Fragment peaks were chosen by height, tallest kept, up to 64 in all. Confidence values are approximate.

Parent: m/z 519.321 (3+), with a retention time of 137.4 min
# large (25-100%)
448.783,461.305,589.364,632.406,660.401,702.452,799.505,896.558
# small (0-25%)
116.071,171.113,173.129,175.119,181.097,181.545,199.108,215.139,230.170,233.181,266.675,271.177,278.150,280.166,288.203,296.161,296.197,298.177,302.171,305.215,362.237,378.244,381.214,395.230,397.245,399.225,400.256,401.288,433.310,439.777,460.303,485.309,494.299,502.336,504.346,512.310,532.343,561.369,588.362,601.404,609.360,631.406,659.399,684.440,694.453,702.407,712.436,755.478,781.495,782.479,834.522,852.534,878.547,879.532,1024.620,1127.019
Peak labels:
175.12 → y1 +R
288.20 → y2 +L
401.29 → y3 +L
502.34 → y4 +T
601.40 → y5 +V
702.45 → y6 +T
799.51 → y7 +P
400.26 → y7++
896.56 → y8 +P
448.78 → y8++
1024.62 → y10 +GA
362.24 → b1 +[+304.2071]-G
461.31 → b2 +V
532.34 → b3 +A
589.36 → b4 +G
660.40 → b5 +A
271.18 → y2-NH3
485.31 → y4-NH3
684.44 → y6-H2O
781.50 → y7-H2O
782.48 → y7-NH3
878.55 → y8-H2O
879.53 → y8-NH3
439.78 → y8-H2O++
433.31 → a2
504.35 → a3
561.37 → a4
632.41 → a5
171.11 → internal VA
181.10 → internal PT-H2O
199.11 → internal PT
215.14 → internal TL
278.15 → internal PPT-H2O
280.17 → internal PTV-H2O
296.16 → internal PPT
298.18 → internal PTV
302.17 → internal TVT
395.23 → internal PPTV
399.23 → internal PTVT
512.31 → internal PTVTL
609.36 → internal PPTVTL
305.22 → cleaved tag
Leading candidate: [+304.2071]-GVAGAPPTVTLLR 99%
Modifications: a TMTpro tag on the N-terminus
Formula: C64[13C]7H123N17[15N]2O19
Theoretical neutral mass: 1554.9418 Da
Bond coverage: 12 of 12
Protein match: Prolow-density lipoprotein receptor-related protein 1 (Lrp1, Q91ZX7)
Protein positions: 772-784

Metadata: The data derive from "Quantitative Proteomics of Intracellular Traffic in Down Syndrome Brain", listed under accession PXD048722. Taxon: Mus musculus. Sample conditions: strain: Ts65Dn x B6C3F1 offspring; material: cerebral cortex synaptic fraction; extract: Triton-insoluble synaptic fraction. Proteins were cut into peptides with trypsin. Instrument | Orbitrap Fusion.